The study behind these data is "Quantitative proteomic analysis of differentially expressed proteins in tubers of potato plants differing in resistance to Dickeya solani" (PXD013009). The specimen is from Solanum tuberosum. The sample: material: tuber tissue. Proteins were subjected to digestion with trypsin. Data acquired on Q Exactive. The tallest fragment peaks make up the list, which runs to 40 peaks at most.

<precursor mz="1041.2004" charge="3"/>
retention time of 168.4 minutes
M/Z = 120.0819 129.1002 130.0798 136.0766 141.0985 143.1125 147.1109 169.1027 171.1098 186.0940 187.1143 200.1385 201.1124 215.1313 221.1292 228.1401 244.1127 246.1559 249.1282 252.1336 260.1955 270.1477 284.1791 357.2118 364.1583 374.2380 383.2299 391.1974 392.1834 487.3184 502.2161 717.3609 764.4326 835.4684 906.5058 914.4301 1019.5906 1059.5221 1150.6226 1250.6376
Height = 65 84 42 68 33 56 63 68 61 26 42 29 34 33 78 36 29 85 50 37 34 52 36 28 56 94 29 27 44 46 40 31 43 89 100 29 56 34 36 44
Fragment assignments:
- 120.0819: imm. F
- 136.0766: imm. Y
- 147.1109: y1
- 221.1292: a2
- 249.1282: b2
- 260.1955: y2
- 357.2118: y3-NH3
- 374.2380: y3
- 391.1974: int NYL
- 487.3184: y4
- 764.4326: y6
- 835.4684: y7
- 906.5058: y8
- 1019.5906: y9
Candidates, best first: {"TFDAEFVKVDQSTLFNLM[Oxidation]LAANYLNIK": "90%"}
Molecular formula: C143H221N33O43S; Calculated mass: 3120.5842 Da; Precursor mass error: -1.5 ppm; Protein match: SKP1-like protein (LOC107057664, M1CJE4); Residues: 75-101; Neutral mass: 3120.579 Da